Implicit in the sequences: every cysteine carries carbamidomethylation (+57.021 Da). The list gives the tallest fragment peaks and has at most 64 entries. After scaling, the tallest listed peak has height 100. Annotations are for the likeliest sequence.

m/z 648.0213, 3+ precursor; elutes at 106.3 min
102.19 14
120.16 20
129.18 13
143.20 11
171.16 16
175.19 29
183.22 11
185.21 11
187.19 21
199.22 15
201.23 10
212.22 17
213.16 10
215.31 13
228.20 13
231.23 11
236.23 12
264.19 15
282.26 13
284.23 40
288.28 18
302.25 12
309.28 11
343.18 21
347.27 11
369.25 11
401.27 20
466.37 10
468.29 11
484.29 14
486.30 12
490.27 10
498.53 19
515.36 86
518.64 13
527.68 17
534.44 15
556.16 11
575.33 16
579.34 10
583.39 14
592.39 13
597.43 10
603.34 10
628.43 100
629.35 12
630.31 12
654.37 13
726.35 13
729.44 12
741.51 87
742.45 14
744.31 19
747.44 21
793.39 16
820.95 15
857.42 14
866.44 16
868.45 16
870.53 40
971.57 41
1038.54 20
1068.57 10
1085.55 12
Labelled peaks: 175.19 (y1); 201.23 (y3^2+); 288.28 (y2); 401.27 (y3); 468.29 (b4-H2O); 515.36 (y4); 592.39 (b10-H2O^2+); 628.43 (y5); 629.35 (y5 M+1); 726.35 (b6-H2O); 741.51 (y6); 742.45 (y6 M+1); 744.31 (b6); 857.42 (b7); 870.53 (y7); 971.57 (y8); 1068.57 (y9-NH3); 1085.55 (y9)
Hits: {"(ac)-EKSVEELNTELLNLLR": 0.70, "EK(ac)SVEELNTELLNLLR": 0.05}
The site of the modification is ambiguous.
Neutral mass: 1941.042 Da

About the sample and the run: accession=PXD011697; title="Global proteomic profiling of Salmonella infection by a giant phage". Species of origin: Salmonella phage SPN3US. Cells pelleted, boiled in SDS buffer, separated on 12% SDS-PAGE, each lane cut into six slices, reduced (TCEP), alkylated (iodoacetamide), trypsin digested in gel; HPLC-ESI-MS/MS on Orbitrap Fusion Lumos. Conditions of this sample: material: cells; medium: M9CA medium with glucose. The protease here was trypsin. Run on Orbitrap Fusion Lumos. The fragment scans are low resolution (about ±0.5 m/z).